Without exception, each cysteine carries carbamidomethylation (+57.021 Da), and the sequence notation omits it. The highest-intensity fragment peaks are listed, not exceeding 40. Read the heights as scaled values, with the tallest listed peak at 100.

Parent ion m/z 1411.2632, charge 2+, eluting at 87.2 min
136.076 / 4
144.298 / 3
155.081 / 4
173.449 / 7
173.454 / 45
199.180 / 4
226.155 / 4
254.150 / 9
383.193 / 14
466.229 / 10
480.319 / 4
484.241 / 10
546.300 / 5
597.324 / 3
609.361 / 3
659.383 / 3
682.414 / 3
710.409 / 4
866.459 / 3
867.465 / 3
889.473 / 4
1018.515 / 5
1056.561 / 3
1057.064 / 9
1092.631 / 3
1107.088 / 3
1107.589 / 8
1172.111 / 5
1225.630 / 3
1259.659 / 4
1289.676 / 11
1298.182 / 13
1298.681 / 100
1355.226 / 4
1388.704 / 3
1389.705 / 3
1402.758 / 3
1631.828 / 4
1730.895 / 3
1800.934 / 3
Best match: LLPGVETPTLAVLEEQIETEIRNEK
Certainty: 0.99
PTMs: none
Formula: C124H209N31O43
Theoretical neutral mass: 2820.5121 Da
Error: -0.1 ppm
Explained intensity: 37%
Bonds covered: 12 of 24
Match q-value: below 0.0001
From protein: Trigger factor (tig, A0AA86APX4)
Location: 262-286
Protein's organism: Sulfurospirillum multivorans
Observed mass: 2820.512 Da
Residues whose order the peaks leave open: P3-V5, P8-L10, V12-E14, Q16-I17, T19-E20, R22-K25
Annotation:
- int PGVE, 383.193
- y23²⁺, 1298.182
- y23-NH3²⁺, 1289.676
- int PGVET, 484.241
- int PGV, 254.150
- y19²⁺ isotope, 1107.589
- y8, 1018.515
- y4, 546.300
- y7, 889.473
- y10, 1259.659
- b5, 480.319
- a2, 199.180
- b7, 710.409
- precursor-NH3²⁺, 1402.758
- a7, 682.414
- b11, 1092.631
- y19²⁺, 1107.088
- y18²⁺, 1056.561
- y5, 659.383
- y11 isotope, 1389.705
- y11, 1388.704
- y15, 1800.934
- b6, 609.361

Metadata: Organisms in this study: Sulfurospirillum multivorans and Sulfurospirillum cavolei NBRC 109482. The protease here was trypsin. Fragment spectra were generated by HCD and measured on Orbitrap Fusion.